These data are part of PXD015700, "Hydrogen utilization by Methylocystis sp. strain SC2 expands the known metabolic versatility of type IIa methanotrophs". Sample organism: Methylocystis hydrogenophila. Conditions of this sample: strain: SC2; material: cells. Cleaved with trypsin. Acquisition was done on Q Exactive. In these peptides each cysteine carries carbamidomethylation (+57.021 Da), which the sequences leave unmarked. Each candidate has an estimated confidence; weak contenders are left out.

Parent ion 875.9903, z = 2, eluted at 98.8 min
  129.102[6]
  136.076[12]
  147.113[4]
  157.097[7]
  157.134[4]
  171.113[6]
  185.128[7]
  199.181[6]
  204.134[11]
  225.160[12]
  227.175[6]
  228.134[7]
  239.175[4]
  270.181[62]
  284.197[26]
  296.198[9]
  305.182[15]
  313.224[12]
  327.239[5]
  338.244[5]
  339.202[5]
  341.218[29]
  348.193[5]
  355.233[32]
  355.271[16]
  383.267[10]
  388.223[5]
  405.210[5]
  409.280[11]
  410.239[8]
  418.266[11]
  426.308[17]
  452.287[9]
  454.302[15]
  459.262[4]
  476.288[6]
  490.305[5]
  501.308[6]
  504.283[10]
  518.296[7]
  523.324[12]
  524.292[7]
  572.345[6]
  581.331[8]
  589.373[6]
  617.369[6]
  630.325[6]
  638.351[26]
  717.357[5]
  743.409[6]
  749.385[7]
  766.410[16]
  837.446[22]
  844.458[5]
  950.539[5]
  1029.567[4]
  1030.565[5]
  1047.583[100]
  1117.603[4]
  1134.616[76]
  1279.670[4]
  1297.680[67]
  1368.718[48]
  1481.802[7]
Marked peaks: 1047.58 is y10+, 1134.62 is y11+, 1297.68 is y12+, 270.18 is b3+, 1368.72 is y13+, 355.23 is internal-GLLA, 638.35 is y6+, 284.20 is internal-GLL, 837.45 is y8+, 426.31 is a5+, 355.27 is a4+, 766.41 is y7+, 454.30 is b5+, 305.18 is y3+, 136.08 is Y immonium, 204.13 is y2+, 418.27 is y4+, 383.27 is b4+, 410.24 is internal-PLAQ, 581.33 is y5+, 185.13 is internal-LA, 749.39 is y7-NH3+, 524.29 is y10++, 157.10 is b2+, 1481.80 is y14+, 199.18 is internal-LL-CO, 589.37 is a6+, 227.18 is internal-LL, 630.33 is internal-PLAQGY, 617.37 is b6+, 171.11 is internal-GL, 129.10 is a2+, 950.54 is y9+, 1030.57 is y10-NH3+, 348.19 is internal-LAY, 1029.57 is y10-H2O+, 147.11 is y1+, 157.13 is internal-LA-CO, 1279.67 is y12-H2O+
Possible sequences:
1. VGLLAYSPLAQGYLTGK (confidence 99%)
Calculated monoisotopic mass: 1749.9665 Da; Error: -0.3 ppm; Explained intensity: 78%; Measured neutral mass: 1749.966 Da; Stretches of unproven order: V1-G2